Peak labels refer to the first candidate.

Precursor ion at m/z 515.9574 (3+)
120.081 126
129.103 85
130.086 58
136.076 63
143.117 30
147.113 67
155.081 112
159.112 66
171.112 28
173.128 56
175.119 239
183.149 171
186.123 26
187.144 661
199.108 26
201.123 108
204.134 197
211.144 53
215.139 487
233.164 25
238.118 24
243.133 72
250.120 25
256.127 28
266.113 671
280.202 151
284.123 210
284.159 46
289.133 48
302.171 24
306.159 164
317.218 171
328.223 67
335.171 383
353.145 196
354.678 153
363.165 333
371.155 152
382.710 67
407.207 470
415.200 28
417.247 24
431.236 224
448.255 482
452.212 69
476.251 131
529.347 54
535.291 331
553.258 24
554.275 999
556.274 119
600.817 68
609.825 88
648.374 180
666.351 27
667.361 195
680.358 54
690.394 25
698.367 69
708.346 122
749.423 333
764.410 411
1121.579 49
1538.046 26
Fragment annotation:
| m/z | ion |
|---|---|
| 129.103 | y1-H2O |
| 130.086 | y1-NH3 |
| 147.113 | y1 |
| 159.112 | y3 2+ |
| 186.123 | y2-H2O |
| 187.144 | a2 |
| 204.134 | y2 |
| 215.139 | b2 |
| 266.113 | internal PGE-H2O |
| 284.123 | internal PGE |
| 284.159 | internal TLS-H2O |
| 302.171 | internal TLS |
| 317.218 | y3 |
| 328.223 | b3 |
| 371.155 | internal PGES |
| 431.236 | y4-NH3 |
| 448.255 | y4 |
| 535.291 | y5 |
| 600.817 | y12-H2O 2+ |
| 609.825 | y12 2+ |
| 648.374 | y6 |
| 680.358 | b7-H2O |
| 698.367 | b7 |
| 749.423 | y7 |
| 1121.579 | y11 |
Possible identities:
  TLLPGESVTLSMLGK - 99%
Mods: none; Theoretical neutral mass: 1544.8484 Da; Explained intensity: 47%; Bond coverage: 11 of 14; Protein: Uncharacterized protein (PSYICH_LOCUS2528, A0A9P0G8X2); Residues: 64-78; Species: Psylliodes chrysocephalus; Residues the ladder does not order: T1-L2, G5-S7

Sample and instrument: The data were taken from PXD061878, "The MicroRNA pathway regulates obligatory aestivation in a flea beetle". This one is from Psylliodes chrysocephalus. Sample conditions: material: whole body, adult females (pool of 4). Proteins were proteolysed with trypsin. The mass spectrometer used was Q Exactive, with HCD as the fragmentation method.